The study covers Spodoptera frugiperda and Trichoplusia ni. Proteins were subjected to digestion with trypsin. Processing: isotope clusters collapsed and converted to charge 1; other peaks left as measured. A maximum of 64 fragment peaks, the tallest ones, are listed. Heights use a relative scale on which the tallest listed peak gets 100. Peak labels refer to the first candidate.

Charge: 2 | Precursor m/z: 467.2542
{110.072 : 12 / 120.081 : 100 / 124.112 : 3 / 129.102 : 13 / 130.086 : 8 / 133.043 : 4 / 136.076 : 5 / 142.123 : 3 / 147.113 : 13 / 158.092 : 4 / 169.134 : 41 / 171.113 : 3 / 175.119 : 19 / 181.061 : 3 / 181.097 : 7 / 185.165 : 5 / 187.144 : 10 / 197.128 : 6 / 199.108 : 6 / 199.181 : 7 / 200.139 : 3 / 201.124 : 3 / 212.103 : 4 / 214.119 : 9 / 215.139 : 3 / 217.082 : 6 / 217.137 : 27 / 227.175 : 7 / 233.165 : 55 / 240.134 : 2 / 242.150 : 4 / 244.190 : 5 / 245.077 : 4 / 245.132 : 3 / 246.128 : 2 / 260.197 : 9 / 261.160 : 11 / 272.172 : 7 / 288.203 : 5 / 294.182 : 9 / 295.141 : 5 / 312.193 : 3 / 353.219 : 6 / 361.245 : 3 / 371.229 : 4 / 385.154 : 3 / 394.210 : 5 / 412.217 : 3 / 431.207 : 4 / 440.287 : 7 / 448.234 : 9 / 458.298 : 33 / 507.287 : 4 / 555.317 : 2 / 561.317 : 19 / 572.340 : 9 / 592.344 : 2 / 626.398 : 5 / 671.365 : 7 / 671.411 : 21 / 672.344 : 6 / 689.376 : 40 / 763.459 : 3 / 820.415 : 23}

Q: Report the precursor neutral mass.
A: 932.494 Da; that is (m/z − 1.00728) times 2.

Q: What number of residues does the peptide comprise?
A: Residues: 7.

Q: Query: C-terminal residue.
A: It is arginine (R).

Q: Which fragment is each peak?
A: [(175.119, "y1"), (288.203, "y2"), (448.234, "y3"), (561.317, "y4"), (689.376, "y5"), (820.415, "y6"), (245.132, "b2"), (158.092, "y1-NH3"), (431.207, "y3-NH3"), (672.344, "y5-NH3"), (217.137, "a2"), (133.043, "immonium C(cam)")]

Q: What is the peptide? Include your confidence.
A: IMQLC[Carbamidomethyl]LR (99%)

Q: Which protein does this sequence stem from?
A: SFRICE_019285 (SFRICE_019285, A0A2H1WYU1, Spodoptera frugiperda), residues 498 to 504; it is shared, with other genes numbering 1.

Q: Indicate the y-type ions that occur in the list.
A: y1, y2, y3, y4, y5 and y6.